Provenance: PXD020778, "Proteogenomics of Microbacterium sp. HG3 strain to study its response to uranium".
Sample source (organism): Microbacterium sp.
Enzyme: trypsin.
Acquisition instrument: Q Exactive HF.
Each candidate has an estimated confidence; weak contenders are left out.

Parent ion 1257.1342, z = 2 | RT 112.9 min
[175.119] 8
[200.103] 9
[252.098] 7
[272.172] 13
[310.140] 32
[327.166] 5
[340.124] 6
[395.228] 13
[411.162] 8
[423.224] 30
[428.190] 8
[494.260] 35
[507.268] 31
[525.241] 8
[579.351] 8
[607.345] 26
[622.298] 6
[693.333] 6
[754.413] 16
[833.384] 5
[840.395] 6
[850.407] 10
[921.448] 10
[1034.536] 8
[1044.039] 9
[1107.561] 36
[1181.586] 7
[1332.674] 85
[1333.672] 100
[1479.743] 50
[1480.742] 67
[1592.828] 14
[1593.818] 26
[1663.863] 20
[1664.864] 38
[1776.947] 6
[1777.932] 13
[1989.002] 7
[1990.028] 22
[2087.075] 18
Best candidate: AQGGNPPDIAIFPQPGLFADFANR (prob. 0.99)
Theoretical neutral mass: 2512.2499 Da
Error: +1.6 ppm
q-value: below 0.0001
Source protein: Extracellular solute-binding protein (PWF71_13310, A0AAJ5V9D1)
Precursor neutral mass: 2512.254 Da
Residues the ladder does not order: A1-Q2, G3-N5, P13-Q14, P15-L17, A19-D20, F21-N23
Peaks accounted for: 175.119 -> y1 | 507.268 -> y4 | 693.333 -> y6 | 840.395 -> y7 | 1107.561 -> y10 | 1332.674 -> y12 | 1479.743 -> y13 | 1592.828 -> y14 | 1663.863 -> y15 | 1776.947 -> y16 | 200.103 -> b2 | 428.190 -> b5 | 525.241 -> b6 | 622.298 -> b7 | 850.407 -> b9 | 921.448 -> b10 | 1034.536 -> b11 | 411.162 -> b5-NH3 | 833.384 -> b9-NH3 | 310.140 -> int(PPD) | 423.224 -> int(PPDI) | 494.260 -> int(PPDIA) | 607.345 -> int(PPDIAI) | 1333.672 -> y12 M+1 | 1480.742 -> y13 M+1 | 1593.818 -> y14 M+1 | 1664.864 -> y15 M+1